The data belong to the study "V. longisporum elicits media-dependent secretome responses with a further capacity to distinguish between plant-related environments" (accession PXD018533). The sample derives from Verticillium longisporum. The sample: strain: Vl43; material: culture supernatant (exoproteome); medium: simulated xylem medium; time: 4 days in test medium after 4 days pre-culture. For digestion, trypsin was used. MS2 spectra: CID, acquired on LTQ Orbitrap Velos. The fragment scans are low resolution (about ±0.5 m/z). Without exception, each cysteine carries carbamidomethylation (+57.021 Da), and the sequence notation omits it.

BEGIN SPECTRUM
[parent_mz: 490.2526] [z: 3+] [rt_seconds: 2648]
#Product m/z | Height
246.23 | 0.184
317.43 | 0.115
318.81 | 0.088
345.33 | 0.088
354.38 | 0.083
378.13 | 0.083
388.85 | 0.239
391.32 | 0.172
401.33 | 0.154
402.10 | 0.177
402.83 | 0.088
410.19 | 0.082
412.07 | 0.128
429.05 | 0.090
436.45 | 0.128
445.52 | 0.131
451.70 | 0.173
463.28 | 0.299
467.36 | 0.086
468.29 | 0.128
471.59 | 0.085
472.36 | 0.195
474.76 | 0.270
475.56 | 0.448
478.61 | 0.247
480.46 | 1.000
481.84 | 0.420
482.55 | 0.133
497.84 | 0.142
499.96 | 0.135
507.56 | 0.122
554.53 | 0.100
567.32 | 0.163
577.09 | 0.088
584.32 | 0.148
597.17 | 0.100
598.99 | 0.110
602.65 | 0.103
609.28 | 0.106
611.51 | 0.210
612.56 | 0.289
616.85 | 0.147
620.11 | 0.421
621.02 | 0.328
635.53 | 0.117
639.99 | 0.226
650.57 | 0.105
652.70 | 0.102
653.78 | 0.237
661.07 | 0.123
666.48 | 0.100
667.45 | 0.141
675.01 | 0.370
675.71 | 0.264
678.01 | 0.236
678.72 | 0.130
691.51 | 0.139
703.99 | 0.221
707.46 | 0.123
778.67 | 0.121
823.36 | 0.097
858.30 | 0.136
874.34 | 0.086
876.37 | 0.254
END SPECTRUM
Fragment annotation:
mz,ion
246.23,y2
317.43,y3
480.46,y4
650.57,y6
707.46,y7
354.38,y7²⁺
378.13,b3
691.51,b6
876.37,b9
577.09,b11²⁺
612.56,b12²⁺
463.28,y4-NH3 or a4
Best hit: FDDITVAGGLYAAR
Probability correct: 99%
Also possible: none in contention
Chemical formula: C66H101N17O21
Bonds covered: 8 of 13
Observed mass: 1467.736 Da
Order not shown by the fragments: F1-D3, I4-V6, A13-R14